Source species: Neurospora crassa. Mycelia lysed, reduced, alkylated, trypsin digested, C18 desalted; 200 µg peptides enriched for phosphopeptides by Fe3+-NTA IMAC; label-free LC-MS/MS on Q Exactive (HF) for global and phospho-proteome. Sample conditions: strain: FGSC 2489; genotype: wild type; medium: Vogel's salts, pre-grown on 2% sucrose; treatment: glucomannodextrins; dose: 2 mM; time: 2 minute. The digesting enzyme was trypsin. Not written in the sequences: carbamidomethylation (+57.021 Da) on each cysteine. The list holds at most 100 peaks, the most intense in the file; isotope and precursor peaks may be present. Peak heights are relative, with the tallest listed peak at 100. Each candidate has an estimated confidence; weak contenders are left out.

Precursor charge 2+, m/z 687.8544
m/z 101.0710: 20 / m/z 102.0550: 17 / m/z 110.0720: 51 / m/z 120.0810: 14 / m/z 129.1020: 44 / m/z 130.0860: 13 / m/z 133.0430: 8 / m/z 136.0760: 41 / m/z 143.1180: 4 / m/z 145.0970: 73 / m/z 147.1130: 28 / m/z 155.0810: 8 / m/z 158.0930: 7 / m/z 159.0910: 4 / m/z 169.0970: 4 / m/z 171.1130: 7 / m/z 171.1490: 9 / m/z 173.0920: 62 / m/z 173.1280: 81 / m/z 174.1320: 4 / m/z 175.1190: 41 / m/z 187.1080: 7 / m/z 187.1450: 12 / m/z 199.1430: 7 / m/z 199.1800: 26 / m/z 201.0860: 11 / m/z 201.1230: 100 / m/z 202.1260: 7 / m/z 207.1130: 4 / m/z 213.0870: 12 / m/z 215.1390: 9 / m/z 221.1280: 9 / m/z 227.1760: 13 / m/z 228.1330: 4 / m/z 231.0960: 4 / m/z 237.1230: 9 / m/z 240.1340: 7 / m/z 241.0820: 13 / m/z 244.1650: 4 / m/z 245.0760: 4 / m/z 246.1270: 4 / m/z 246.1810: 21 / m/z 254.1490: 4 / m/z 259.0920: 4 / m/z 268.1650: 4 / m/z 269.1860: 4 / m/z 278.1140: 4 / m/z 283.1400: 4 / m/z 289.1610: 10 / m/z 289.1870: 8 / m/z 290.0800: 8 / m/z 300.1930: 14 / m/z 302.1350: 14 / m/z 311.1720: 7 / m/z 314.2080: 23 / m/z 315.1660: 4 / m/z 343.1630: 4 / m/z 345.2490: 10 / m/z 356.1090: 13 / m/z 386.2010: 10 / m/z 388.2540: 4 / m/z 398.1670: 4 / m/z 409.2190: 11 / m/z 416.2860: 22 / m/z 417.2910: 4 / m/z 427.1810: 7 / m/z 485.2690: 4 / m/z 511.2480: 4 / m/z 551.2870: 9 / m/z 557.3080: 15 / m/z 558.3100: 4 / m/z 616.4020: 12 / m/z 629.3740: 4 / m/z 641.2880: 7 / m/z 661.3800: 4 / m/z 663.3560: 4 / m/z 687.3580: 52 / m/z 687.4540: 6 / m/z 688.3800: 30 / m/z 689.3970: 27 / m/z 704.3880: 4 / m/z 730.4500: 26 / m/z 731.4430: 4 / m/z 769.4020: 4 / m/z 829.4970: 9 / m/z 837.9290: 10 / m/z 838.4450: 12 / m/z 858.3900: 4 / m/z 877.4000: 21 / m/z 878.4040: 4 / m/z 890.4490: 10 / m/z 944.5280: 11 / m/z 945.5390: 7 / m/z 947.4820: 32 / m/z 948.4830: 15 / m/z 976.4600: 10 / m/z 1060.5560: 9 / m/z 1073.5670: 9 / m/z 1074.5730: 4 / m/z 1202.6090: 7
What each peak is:
y1 +K 147.1130
y2 +V 246.1810
y3 +V 345.2490
y4 +A 416.2860
y6 +SI 616.4020
y7 +N 730.4500
y9 +DV 944.5280
y10 +E 1073.5670
y11 +E 1202.6090
b2 +TA 173.0920
b3 +E 302.1350
y1-H2O 129.1020
y1-NH3 130.0860
y6-NH3^2 300.1930
b2-H2O 155.0810
a2 145.0970
internal NSI 315.1660
internal NSIA 386.2010
Imm-E 102.0550
y4+i 417.2910
y9+i 945.5390
y10+i 1074.5730
Candidates:
  TAEEDVNSIAVVK: high
Formula: C58H99N15O23 | Theoretical neutral mass: 1373.7038 Da | Precursor error: -7.0 ppm | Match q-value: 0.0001 | Protein's organism: Neurospora crassa | Residues whose order the peaks leave open: T1-A2, D5-V6, S8-I9